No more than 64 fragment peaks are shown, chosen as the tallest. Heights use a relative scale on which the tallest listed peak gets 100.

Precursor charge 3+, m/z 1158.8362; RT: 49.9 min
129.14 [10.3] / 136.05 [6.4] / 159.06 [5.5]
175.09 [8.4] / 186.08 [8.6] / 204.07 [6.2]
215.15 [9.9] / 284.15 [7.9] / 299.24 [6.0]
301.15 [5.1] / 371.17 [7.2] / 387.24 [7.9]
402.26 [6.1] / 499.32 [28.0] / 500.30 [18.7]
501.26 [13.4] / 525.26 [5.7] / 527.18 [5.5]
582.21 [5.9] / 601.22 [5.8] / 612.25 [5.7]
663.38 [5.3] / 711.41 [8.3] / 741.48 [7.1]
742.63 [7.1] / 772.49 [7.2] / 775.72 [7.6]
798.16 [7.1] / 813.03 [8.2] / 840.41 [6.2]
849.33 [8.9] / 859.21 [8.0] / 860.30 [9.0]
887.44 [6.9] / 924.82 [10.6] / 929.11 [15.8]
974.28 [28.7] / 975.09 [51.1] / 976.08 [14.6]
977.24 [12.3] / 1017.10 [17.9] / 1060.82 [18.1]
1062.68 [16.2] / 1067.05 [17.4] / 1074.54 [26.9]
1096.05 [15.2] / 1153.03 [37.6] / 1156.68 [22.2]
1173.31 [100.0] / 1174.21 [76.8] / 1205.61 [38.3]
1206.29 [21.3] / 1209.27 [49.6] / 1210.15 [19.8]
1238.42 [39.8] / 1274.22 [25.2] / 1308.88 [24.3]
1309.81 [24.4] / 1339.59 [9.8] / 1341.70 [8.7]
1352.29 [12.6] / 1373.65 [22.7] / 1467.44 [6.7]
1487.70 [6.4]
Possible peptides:
1. ELGQDGEEAEAPGAGDGPPRGFDWSYEEHGSAR selected as M+1 (confidence 0.20)
2. ELGQDGEEAEAPGAGDGPPR(cit)GFDWSYEEHGSAR (confidence 0.05)
A deamidated peptide is hard to tell from a heavier isotope of the unmodified one.
Observed mass: 3473.487 Da (M+1 peak)
Annotation for the leading candidate:
1173.31 y22++
974.28 y17++
1308.88 y25++
1060.82 y19++ or b22-H2O++
1096.05 y20++
215.15 a2
849.33 y24+++ or y14++
175.09 y1
711.41 b7-H2O
136.05 imm. Y
840.41 b8-H2O
582.21 b6-H2O
525.26 b5-H2O
159.06 imm. W
527.18 y5

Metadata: Origin (species): Mus musculus. Sample details: strain: TX1072 female embryonic stem cell line or derived clone; material: embryonic stem cell nuclear extract; extract: anti-FLAG immunoprecipitation, on-bead digest. The sample was digested using trypsin. MS2 spectra: HCD, acquired on Orbitrap Fusion. Low-resolution MS/MS; allow 0.5 m/z on fragment masses.